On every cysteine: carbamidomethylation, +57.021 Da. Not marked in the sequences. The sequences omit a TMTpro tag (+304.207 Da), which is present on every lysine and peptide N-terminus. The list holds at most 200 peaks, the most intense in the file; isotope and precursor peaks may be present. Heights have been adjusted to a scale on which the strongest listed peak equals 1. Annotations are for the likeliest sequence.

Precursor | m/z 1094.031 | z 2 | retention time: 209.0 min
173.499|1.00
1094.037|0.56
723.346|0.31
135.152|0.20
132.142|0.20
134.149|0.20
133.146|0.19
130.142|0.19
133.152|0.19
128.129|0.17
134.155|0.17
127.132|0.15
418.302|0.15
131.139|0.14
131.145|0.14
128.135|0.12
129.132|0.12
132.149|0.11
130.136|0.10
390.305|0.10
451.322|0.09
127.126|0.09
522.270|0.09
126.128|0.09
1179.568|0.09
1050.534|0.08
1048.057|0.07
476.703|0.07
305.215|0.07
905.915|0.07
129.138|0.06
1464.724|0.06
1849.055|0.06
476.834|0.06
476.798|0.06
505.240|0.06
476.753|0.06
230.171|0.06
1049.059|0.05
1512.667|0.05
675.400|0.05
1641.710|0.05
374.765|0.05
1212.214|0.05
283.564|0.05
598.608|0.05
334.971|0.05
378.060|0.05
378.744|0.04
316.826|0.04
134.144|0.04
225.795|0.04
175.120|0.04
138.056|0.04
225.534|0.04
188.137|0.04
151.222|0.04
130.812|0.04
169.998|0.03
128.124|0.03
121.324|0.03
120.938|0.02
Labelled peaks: [(175.120, "y1"), (522.270, "y4"), (723.346, "y6"), (1050.534, "y9"), (1179.568, "y10"), (1512.667, "y13"), (1641.710, "y14"), (418.302, "b1"), (675.400, "b3"), (1464.724, "b10"), (505.240, "y4-NH3"), (390.305, "a1"), (1094.037, "parent++"), (305.215, "cleaved tag"), (126.128, "reporter"), (127.126, "reporter"), (127.132, "reporter"), (128.124, "reporter"), (128.129, "reporter"), (128.135, "reporter"), (129.132, "reporter"), (129.138, "reporter"), (130.136, "reporter"), (130.142, "reporter"), (131.139, "reporter"), (131.145, "reporter"), (132.142, "reporter"), (132.149, "reporter"), (133.146, "reporter"), (133.152, "reporter"), (134.144, "reporter"), (134.149, "reporter"), (134.155, "reporter"), (135.152, "reporter")]
Putative IDs:
#1 IQEMSDEVLDSNPYSR (99%)
Mods: only the fixed ones; Theoretical neutral mass: 2186.0486 Da; Bond coverage: 8 of 15; Source protein: Ubiquitin-like modifier-activating enzyme 5 (Uba5, Q8VE47); Observed mass: 2186.047 Da

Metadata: The specimen is from Mus musculus. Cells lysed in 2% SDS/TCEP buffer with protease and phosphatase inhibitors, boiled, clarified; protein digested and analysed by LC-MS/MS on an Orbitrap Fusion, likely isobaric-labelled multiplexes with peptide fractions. The proteins had been digested by trypsin. Spectra were acquired by HCD fragmentation; the instrument was Orbitrap Fusion.